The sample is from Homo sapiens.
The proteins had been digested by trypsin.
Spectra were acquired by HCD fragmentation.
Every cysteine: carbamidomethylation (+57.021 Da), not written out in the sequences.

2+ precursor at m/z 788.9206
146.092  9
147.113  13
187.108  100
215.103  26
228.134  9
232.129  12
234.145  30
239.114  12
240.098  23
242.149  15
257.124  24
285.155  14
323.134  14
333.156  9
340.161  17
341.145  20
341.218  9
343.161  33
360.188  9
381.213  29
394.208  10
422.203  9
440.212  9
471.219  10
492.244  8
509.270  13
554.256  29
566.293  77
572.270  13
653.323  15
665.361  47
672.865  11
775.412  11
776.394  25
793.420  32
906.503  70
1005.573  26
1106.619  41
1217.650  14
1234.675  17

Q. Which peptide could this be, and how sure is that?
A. DVQQTVLQVGQFSK (very high, 99%)

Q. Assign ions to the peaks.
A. 147.113 y1; 187.108 a2; 215.103 b2; 228.134 int(VQ); 234.145 y2; 242.149 int(LQ); 257.124 int(QQ); 285.155 int(QVG); 333.156 int(GQF); 341.218 int(VLQ); 343.161 b3; 381.213 y3; 471.219 b4; 492.244 y4-NH3; 509.270 y4; 554.256 b5-H2O; 566.293 y5; 572.270 b5; 653.323 b6-H2O; 665.361 y6; 672.865 y12-H2O^2+; 775.412 y7-H2O; 776.394 y7-NH3; 793.420 y7; 906.503 y8; 1005.573 y9; 1106.619 y10; 1217.650 y11-NH3; 1234.675 y11

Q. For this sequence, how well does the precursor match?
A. The computed m/z is 788.9201; the error is therefore +0.6 ppm.

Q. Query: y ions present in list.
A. y1, y2, y3, y4, y5, y6, y7, y8, y9, y10 and y11.